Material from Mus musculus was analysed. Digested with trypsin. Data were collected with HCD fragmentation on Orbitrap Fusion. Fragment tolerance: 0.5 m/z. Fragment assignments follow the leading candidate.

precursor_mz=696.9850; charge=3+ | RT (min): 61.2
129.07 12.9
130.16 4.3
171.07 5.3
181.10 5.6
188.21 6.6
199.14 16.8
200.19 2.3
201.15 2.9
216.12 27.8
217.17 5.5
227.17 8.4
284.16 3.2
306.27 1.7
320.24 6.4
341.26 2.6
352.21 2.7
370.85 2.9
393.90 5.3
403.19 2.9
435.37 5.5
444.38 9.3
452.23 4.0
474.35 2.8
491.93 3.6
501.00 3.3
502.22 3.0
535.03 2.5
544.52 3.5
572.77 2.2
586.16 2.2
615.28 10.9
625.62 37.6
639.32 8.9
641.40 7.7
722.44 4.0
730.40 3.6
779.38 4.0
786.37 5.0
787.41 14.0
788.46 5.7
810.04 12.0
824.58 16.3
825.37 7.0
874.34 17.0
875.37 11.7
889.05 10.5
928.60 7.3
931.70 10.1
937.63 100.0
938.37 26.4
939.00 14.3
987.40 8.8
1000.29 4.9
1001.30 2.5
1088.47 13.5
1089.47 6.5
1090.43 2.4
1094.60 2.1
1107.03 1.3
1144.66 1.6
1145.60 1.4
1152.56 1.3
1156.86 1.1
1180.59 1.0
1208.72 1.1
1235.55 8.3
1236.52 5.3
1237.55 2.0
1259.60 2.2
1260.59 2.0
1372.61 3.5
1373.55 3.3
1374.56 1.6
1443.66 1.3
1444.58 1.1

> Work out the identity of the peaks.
{"y3+ +YNR": 452.23, "y4+ +Y": 615.28, "y5+ +D": 730.40, "y6+ +G": 787.41, "y7+ +S": 874.34, "y8+ +L": 987.40, "y9+ +T": 1088.47, "y10+ +F": 1235.55, "y11+ +H": 1372.61, "y12+ +A": 1443.66, "y12++": 722.44, "y14++ +GF": 824.58, "y15++ +E": 889.05, "y16++ +P": 937.63, "y16+++": 625.62, "b2+ +TN": 216.12, "b2-NH3+": 199.14, "y6+ isotope": 788.46, "y7+ isotope": 875.37, "y9+ isotope": 1089.47, "y10+ isotope": 1236.52, "y11+ isotope": 1373.55, "y12+ isotope": 1444.58}

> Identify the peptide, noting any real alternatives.
TNPEGFAHFTLSGDYYNR [secure, 99%]

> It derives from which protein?
Vacuolar protein sorting 13D (Vps13d, B1ART2), residues 2743 to 2760.

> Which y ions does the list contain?
y3, y4, y5, y6, y7, y8, y9, y10, y11, y12, y14, y15 and y16.

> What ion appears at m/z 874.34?
m/z 874.34 is assigned as y7+, that is, the last 7 residues (SGDYYNR), charge 1+.

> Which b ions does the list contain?
b2.